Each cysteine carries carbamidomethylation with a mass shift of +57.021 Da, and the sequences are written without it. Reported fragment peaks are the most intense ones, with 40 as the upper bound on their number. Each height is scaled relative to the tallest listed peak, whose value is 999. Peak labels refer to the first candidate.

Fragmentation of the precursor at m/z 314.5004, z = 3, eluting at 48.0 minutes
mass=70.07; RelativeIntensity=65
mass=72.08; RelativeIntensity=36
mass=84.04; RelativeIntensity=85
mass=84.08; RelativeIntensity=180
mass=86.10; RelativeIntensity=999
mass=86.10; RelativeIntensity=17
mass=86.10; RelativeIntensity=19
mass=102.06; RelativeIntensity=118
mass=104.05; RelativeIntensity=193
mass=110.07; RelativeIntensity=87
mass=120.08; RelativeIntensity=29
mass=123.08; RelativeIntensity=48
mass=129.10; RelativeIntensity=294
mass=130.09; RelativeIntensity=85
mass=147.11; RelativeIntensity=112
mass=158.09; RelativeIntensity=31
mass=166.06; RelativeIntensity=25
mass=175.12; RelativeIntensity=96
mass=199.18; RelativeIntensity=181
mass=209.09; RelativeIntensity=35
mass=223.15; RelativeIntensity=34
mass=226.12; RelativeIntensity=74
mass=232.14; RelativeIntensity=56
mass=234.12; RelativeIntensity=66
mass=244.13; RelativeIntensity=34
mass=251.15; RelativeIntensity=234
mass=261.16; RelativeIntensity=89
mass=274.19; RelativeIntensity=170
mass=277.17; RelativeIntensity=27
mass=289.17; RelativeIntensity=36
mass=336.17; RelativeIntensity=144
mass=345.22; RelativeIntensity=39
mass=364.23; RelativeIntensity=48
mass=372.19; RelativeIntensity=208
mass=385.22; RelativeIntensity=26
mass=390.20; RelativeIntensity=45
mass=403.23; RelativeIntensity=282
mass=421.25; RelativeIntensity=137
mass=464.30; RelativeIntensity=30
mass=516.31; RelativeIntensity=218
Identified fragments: 147.11 y1, 261.16 y2, 390.20 y3, 251.15 b2, 364.23 b3, 421.25 b4, 129.10 y1-18, 130.09 y1-17, 244.13 y2-17, 372.19 y3-18, 223.15 a2, 84.04 Imm-E-18, 84.08 Imm-K-17, 86.10 Imm-L/I, 102.06 Imm-E, 104.05 Imm-M, 110.07 Imm-H
Candidates, best first:
1. LHIGMENK	secure
Modifications: none
Formula: C40H68N12O12S
Calculated mass: 940.4800 Da
Protein: Unconventional myosin-Va (Myo5a, Q99104)
Position in protein: 921-928
Protein's organism: Mus musculus
Observed mass: 940.479 Da
Residues whose order the peaks leave open: L1-H2

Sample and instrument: Source species: Mus musculus. Conditions of this sample: material: whole brain lysate immunoprecipitate; treatment: anti-Gαo IP, GDP; dose: 100 µM nucleotide; extract: gel plug in-gel tryptic digest. Cleaved with trypsin. The mass spectrometer used was Q Exactive Plus, with HCD as the fragmentation method.